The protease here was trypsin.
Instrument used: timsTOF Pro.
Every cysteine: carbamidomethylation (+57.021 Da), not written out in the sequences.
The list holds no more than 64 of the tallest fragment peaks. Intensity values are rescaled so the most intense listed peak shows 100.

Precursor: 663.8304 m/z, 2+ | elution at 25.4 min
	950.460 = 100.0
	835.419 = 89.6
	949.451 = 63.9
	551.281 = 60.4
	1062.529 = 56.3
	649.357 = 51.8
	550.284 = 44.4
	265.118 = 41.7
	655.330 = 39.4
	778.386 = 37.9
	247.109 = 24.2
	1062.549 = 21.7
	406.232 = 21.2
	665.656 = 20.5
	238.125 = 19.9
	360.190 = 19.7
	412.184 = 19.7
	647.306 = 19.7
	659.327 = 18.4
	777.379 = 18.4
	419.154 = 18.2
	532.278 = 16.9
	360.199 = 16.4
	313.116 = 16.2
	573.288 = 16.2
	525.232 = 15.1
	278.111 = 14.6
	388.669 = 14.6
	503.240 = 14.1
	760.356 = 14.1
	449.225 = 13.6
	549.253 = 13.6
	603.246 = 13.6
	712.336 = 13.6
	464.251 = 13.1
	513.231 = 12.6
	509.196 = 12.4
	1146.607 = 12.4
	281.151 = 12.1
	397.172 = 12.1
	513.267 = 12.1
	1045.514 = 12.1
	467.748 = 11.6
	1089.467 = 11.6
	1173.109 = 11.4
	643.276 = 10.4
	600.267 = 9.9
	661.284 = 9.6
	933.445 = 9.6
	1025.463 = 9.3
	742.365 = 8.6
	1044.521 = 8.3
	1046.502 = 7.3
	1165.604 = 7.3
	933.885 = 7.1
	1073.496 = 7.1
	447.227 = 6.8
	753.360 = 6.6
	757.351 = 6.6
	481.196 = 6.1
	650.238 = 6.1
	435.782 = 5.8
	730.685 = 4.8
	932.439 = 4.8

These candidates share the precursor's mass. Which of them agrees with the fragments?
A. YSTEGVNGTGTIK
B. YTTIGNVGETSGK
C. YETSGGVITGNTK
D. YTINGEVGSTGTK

Candidate D, YTINGEVGSTGTK.

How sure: firm, 99%
Annotation: b2-H2O+ = 247.109; b2+ = 265.118; b3-H2O+ = 360.190; y4+ = 406.232; y6-H2O+ = 532.278; y6+ = 550.284; y12-H2O++ = 573.288; y7+ = 649.357; p-NH3++ = 655.330; b6-NH3+ = 661.284; b7-NH3+ = 760.356; b7+ = 777.379; y8+ = 778.386; y9+ = 835.419; y10-NH3+ = 932.439; y10+ = 949.451; y11-H2O+ = 1044.521; y11-NH3+ = 1045.514; y11+ = 1062.549